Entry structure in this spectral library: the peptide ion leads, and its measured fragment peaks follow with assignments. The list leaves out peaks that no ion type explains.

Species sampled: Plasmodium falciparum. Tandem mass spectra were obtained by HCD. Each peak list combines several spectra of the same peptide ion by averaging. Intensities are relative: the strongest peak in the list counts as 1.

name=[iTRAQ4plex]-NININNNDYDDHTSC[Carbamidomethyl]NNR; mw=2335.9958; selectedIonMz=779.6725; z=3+
#Ion m/z  I(rel)  label
110.072  0.76  imm. H
136.076  0.51  imm. Y
145.109  0.33  intact tag
175.120  0.30  y1+
200.140  0.28  int. IN-CO
202.083  0.09  int. ND-CO
225.099  0.10  int. DH-CO
228.135  0.34  int. IN
229.094  0.34  int. NN
230.078  0.19  int. ND
231.158  0.11  a1+
253.094  0.17  int. DH
259.153  0.69  b1+
272.137  0.08  y2-NH3+
289.163  0.25  y2+
342.179  0.15  int. NIN
343.138  0.08  int. NNN
344.121  0.10  int. NND
344.243  0.12  a2+
372.238  0.31  b2+
403.206  0.13  y3+
435.687  0.20  y7-H2O++
444.692  0.17  y7++
458.287  0.10  a3+
486.282  1.00  b3+
493.201  0.10  y8-H2O++
502.205  0.11  y8++
563.237  0.20  y4+
571.371  0.16  a4+
599.366  0.49  b4+
641.251  0.13  y10++
650.270  0.71  y5+
713.410  0.24  b5+
733.307  0.10  y6-H2O+
734.297  0.08  y6-NH3+
751.318  0.85  y6+
774.002  0.15  prec-NH3+++
827.453  0.10  b6+
870.360  0.08  y7-H2O+
888.376  0.45  y7+
1003.404  0.23  y8+
1056.524  0.10  b8+
1118.431  0.22  y9+
1281.495  0.12  y10+
Match confidence: 99%